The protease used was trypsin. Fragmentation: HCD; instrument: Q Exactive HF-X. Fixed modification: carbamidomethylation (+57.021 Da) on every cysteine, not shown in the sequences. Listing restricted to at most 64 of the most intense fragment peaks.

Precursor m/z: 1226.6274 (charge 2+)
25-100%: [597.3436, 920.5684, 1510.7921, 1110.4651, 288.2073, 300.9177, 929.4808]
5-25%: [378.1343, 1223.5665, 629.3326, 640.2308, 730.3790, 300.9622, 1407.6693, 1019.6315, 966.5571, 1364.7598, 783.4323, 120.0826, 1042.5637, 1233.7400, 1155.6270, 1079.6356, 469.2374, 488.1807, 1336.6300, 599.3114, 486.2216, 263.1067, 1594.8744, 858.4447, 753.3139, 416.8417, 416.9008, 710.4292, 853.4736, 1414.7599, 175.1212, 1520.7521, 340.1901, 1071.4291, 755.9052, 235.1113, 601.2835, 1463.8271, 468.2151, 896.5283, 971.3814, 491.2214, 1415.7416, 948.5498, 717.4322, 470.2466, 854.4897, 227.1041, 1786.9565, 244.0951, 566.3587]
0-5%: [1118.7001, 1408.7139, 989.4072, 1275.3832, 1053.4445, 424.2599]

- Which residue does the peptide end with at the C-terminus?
  R, that is, arginine.

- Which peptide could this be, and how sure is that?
  NSGNDPSWMVMDVVPIIPPDLR - 99%

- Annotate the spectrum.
  y5 at 597.3436; y8 at 920.5684; y2 at 288.2073; y9 at 1019.6315; y12 at 1364.7598; y11 at 1233.7400; b5 at 488.1807; y14 at 1594.8744; y6 at 710.4292; y1 at 175.1212; b10-NH3 at 1071.4291; y13 at 1463.8271; b9-H2O at 971.3814; y10 at 1118.7001

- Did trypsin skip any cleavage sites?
  Zero missed sites.

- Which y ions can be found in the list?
  y1, y2, y5, y6, y8, y9, y10, y11, y12, y13 and y14.

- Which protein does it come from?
  DNA-directed RNA polymerase subunit beta' (rpoC, A0AAW9JXY1, Carnobacterium maltaromaticum), residues 218 to 239.

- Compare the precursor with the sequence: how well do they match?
  Calc. m/z 1226.6036, error +19.4 ppm.